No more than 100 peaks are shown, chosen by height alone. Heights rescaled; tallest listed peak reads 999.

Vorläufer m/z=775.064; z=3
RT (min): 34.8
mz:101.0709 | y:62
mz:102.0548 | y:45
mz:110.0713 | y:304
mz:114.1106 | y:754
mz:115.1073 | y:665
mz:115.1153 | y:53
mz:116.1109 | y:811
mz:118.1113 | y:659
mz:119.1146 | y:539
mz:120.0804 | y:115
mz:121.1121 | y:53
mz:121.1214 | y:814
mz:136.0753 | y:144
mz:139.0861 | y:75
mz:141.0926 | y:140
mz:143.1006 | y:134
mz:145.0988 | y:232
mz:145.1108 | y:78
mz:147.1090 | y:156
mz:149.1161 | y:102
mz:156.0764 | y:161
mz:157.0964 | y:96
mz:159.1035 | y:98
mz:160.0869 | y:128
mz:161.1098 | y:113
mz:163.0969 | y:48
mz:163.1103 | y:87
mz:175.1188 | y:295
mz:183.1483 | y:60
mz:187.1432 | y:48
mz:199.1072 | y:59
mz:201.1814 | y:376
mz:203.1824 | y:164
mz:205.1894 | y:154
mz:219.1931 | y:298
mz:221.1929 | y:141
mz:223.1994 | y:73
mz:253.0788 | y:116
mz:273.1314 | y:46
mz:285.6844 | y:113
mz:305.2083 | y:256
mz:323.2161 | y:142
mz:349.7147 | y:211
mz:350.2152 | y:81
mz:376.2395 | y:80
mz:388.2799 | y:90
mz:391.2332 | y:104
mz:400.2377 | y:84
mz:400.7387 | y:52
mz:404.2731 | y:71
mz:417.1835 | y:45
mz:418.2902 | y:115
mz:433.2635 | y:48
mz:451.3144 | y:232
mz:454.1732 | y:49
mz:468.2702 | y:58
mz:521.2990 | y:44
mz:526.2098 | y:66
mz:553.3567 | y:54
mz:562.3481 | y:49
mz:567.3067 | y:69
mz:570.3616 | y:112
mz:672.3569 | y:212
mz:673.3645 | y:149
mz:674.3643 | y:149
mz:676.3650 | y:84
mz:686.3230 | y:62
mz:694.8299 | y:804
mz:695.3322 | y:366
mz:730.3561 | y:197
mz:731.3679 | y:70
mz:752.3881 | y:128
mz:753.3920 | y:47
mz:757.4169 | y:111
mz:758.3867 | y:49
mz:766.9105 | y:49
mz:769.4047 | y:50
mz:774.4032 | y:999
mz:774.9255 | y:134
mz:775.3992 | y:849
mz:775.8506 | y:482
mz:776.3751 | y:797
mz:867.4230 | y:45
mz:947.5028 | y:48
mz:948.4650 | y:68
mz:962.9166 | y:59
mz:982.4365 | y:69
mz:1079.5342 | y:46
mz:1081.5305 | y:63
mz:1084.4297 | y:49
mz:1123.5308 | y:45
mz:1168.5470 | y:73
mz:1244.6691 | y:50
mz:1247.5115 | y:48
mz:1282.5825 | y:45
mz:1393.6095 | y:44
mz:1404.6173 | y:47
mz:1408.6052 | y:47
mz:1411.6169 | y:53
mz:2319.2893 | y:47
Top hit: (itraq8)-KHQTLENSVDDYAETIR
ID confidence: 60%
Not ruled out: K(itraq8)HQTLENSVDDYAETIR (confidence 40%)
Taxon: Penaeus vannamei; Measured neutral mass: 2322.170 Da
Fragment assignments (first sequence): imm Q = 101.0709, imm E = 102.0548, imm H = 110.0713, tag reporter = 114.1106, tag reporter = 115.1073, tag reporter = 115.1153, tag reporter = 116.1109, tag reporter = 118.1113, tag reporter = 119.1146, tag reporter = 121.1121, tag reporter = 121.1214, imm Y = 136.0753, y1 = 175.1188, b2^2+ = 285.6844, cleaved tag = 305.2083, b3^2+ = 349.7147, b3^2+ isotope = 350.2152, b4-18^2+ = 391.2332, b4^2+ = 400.2377, b4^2+ isotope = 400.7387, b6^2+ = 521.2990, b2 = 570.3616, y6 = 752.3881, y6 isotope = 753.3920, y7 = 867.4230, y8 = 982.4365, y9 = 1081.5305, y10 = 1168.5470, y11 = 1282.5825, y12-18 = 1393.6095, y12 = 1411.6169

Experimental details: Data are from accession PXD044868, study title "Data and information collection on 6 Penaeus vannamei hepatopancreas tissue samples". The analysed material came from Penaeus vannamei. Conditions of this sample: material: hepatopancreas; treatment: white spot syndrome virus infection; time: 12 h post infection. Digestion enzyme: trypsin. Acquisition was done on Q Exactive HF.